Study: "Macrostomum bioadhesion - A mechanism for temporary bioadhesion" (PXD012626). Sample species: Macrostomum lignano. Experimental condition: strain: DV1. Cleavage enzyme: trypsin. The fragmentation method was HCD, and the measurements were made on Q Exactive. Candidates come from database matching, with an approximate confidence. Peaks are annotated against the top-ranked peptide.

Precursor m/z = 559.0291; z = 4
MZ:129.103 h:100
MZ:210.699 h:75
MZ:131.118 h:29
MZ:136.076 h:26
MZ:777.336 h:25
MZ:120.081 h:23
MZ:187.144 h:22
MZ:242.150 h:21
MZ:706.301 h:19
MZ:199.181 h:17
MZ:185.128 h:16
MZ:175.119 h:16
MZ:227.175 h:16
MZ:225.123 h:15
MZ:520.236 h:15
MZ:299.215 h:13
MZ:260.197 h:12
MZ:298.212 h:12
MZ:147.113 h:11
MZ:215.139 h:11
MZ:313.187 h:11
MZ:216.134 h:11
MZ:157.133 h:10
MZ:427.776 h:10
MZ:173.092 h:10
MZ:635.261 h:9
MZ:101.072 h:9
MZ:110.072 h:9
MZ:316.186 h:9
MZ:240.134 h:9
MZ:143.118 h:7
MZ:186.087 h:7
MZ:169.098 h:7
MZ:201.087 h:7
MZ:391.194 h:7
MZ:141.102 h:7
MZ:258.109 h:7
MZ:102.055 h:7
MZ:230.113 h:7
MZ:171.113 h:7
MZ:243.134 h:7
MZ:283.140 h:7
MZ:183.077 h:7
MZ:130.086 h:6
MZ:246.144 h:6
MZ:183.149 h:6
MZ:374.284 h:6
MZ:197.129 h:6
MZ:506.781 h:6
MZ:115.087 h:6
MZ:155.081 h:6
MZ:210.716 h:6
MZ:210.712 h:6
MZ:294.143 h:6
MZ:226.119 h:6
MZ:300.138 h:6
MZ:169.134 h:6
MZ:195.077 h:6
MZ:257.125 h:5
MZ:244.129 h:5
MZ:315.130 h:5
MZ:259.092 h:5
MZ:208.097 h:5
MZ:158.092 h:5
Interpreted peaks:
| m/z | ion |
|---|---|
| 175.12 | y1 +R |
| 391.19 | y3 +SE |
| 520.24 | y4 +E |
| 635.26 | y5 +D |
| 706.30 | y6 +A |
| 777.34 | y7 +A |
| 242.15 | b2 +LQ |
| 158.09 | y1-NH3 |
| 225.12 | b2-NH3 |
| 101.07 | imm. Q |
| 102.06 | imm. E |
Rank 1: LQEATQKLEEASKAADESER
Match probability: 90%
Calculated monoisotopic mass: 2232.0870 Da; Matched intensity: 19%; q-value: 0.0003; Measured neutral mass: 2232.087 Da